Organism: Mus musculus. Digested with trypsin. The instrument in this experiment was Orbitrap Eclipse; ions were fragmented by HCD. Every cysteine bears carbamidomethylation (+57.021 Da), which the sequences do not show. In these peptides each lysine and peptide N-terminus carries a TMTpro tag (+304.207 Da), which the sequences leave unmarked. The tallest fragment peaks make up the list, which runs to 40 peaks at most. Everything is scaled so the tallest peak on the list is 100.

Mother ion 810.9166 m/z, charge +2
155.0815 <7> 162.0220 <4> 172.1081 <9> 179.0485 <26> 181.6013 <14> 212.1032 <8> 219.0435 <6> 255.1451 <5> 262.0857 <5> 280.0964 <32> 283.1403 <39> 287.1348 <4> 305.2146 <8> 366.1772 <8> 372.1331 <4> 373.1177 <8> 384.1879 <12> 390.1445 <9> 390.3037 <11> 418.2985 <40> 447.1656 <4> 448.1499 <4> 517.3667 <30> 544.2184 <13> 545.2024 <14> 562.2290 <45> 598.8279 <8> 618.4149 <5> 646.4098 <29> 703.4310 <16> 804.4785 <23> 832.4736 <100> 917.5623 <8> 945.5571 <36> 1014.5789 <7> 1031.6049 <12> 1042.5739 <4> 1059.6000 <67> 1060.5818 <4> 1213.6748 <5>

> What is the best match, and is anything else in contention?
1) LVEGEINPGQTC 0.99

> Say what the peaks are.
PG internal	155.08
y(1)	179.05
NP internal	212.10
y(2)-18	262.09
y(2)	280.10
PGQ internal	283.14
GQT internal	287.13
intact tag	305.21
PGQT internal	384.19
y(3)-18	390.14
a(1)	390.30
b(1)	418.30
y(4)-18	447.17
y(4)-17	448.15
b(2)	517.37
y(5)-18	544.22
y(5)-17	545.20
y(5)	562.23
a(3)	618.41
b(3)	646.41
b(4)	703.43
a(5)	804.48
b(5)	832.47
a(6)	917.56
b(6)	945.56
a(7)	1031.60
b(7)-17	1042.57
b(7)	1059.60
b(9)	1213.67

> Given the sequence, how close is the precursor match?
From the calculated m/z, 810.9148, an error of +2.3 ppm follows.

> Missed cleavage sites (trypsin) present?
No.